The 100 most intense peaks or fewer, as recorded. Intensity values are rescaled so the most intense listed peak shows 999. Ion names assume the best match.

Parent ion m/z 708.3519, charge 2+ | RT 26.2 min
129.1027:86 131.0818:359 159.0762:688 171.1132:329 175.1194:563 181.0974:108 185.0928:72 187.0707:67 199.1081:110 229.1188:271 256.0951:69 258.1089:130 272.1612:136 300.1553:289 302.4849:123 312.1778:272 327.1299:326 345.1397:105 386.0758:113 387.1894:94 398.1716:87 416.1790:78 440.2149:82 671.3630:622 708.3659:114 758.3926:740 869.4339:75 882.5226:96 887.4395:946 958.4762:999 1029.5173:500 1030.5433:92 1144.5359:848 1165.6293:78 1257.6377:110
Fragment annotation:
* 175.1194 = y1 +R
* 312.1778 = y2 +H
* 671.3630 = y5 +PYV
* 758.3926 = y6 +S
* 887.4395 = y7 +E
* 958.4762 = y8 +A
* 1029.5173 = y9 +A
* 1144.5359 = y10 +D
* 1257.6377 = y11 +I
* 159.0762 = b2 +SA
* 272.1612 = b3 +I
* 387.1894 = b4 +D
* 869.4339 = y7-H2O
* 440.2149 = b5-H2O
* 131.0818 = a2
* 185.0928 = int. SP
* 187.0707 = int. DA
* 229.1188 = int. ID
* 258.1089 = int. DAA
* 300.1553 = int. AID
Top hit: SAIDAAESPYVHR [secure]
Modified residues: none
Theoretical neutral mass: 1414.6841 Da
Precursor mass error: +3.6 ppm
Explained intensity: 80%
Neutral mass: 1414.689 Da
Residues the ladder does not order: S1-A2, P9-V11

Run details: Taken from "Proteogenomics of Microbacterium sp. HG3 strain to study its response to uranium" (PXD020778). The sample comes from Microbacterium sp. Conditions of this sample: strain: HG3. Enzyme: trypsin. MS/MS acquired on Q Exactive HF.